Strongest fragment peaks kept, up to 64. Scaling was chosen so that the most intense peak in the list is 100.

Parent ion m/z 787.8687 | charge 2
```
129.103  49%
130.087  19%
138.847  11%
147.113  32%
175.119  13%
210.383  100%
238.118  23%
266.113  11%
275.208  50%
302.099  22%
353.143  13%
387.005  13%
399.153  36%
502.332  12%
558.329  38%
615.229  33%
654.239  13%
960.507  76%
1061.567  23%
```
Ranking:
1) (pyro)-QTADDTGGNTEQVKK: probable, 90%
Modifications: cyclisation to pyroglutamate on the N-terminus
Precursor mass error: +0.5 ppm
Share of listed intensity explained: 64%
Cleavages seen: 6 of 14
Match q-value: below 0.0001
Source protein: Phage-like element PBSX protein XkdF (xkdF, P54326)
Position in protein: 254-268
Species: Bacillus subtilis
Order not shown by the fragments: Q1-D4, G7-E11, Q12-V13
Annotation:
- y1-H2O, 129.103
- y1-NH3, 130.087
- y1, 147.113
- b3-H2O, 266.113
- y2, 275.208
- internal ADD, 302.099
- b4, 399.153
- y4, 502.332
- b6, 615.229
- b7-H2O, 654.239
- y9, 960.507
- y10, 1061.567

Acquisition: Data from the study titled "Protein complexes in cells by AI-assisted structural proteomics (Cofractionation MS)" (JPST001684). organism=Bacillus subtilis subsp. subtilis str. 168. Digestion: trypsin. The instrument used was Q Exactive.